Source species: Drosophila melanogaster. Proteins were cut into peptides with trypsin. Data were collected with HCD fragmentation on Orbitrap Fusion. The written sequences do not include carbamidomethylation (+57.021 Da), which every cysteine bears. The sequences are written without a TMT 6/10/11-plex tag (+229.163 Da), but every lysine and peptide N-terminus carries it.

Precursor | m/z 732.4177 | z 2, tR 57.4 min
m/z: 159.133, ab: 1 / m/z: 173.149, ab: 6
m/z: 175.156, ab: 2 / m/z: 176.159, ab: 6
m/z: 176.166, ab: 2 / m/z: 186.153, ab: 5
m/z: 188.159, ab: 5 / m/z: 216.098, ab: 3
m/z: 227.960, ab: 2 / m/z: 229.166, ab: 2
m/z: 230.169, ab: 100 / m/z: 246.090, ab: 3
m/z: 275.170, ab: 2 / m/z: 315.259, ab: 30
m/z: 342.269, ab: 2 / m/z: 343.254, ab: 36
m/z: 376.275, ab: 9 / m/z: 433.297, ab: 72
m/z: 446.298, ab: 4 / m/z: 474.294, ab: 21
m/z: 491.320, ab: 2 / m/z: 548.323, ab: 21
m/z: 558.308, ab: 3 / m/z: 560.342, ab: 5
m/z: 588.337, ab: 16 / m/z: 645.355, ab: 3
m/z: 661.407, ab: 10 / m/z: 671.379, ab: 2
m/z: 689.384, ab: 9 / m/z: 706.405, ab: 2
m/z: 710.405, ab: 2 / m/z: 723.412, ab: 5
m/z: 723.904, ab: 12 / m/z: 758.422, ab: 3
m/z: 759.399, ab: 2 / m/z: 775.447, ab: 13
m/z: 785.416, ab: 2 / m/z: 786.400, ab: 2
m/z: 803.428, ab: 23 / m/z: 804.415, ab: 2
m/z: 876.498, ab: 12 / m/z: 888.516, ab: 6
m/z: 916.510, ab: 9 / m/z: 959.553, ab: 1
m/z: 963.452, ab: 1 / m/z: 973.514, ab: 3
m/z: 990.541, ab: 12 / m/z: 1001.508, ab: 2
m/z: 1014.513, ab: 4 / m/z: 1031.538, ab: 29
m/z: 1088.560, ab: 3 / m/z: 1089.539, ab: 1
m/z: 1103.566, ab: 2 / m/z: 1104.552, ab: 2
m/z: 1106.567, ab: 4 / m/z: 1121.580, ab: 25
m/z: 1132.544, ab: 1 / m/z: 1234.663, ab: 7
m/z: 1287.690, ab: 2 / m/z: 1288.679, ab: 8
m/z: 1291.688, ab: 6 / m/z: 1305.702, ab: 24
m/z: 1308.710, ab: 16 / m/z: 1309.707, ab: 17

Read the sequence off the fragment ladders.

From precursor m/z 732.4177 and charge 2+, the neutral mass comes to 1462.821 Da.

Starting from water plus a proton (19.018), the y series reads from the C-terminus:
y1 376.275: +357.257 = K(+229.16)
y2 433.297: +57.022 = G
y3 548.323: +115.026 = D
y4 661.407: +113.084 = L/I
y5 775.447: +114.040 = N
y6 876.498: +101.051 = T
y7 990.541: +114.043 = N
y8 1121.580: +131.039 = M
From the end of the y ladder to the whole peptide (MH+): 342.25 = L/I with the terminal +229.16

b-ion series, N-terminus onward, starting at 1.007 (a proton):
b1 343.254: +342.247 = L/I with the terminal +229.16
b2 474.294: +131.040 = M
b3 588.337: +114.043 = N
b4 689.384: +101.047 = T
b5 803.428: +114.044 = N
b6 916.510: +113.082 = L/I
b7 1031.538: +115.028 = D
b8 1088.560: +57.022 = G
What is left from the last b ion to MH+ less water: 357.26 = K(+229.16)

IMNTNIDGK, calculated mass 1462.822 Da, is the peptide that was matched. The ladders do not distinguish L from I.

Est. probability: 99%
Fragment annotation:
ion	m/z
y_1	376.275
y_2	433.297
y_3	548.323
y_4	661.407
y_5	775.447
y_6	876.498
y_7	990.541
y_8	1121.580
b_1	343.254
b_2	474.294
b_3	588.337
b_4	689.384
b_5	803.428
b_6	916.510
b_7	1031.538
b_8	1088.560
y_5-NH3	758.422
y_7-NH3	973.514
y_8-H2O	1103.566
y_8-NH3	1104.552
b_4-H2O	671.379
b_5-H2O	785.416
b_5-NH3	786.400
b_7-NH3	1014.513
a_1	315.259
a_2	446.298
a_3	560.342
a_6	888.516
precursor-H2O^2	723.412
precursor-NH3^2	723.904
internal-NT	216.098
internal-MN	246.090
cleaved tag	230.169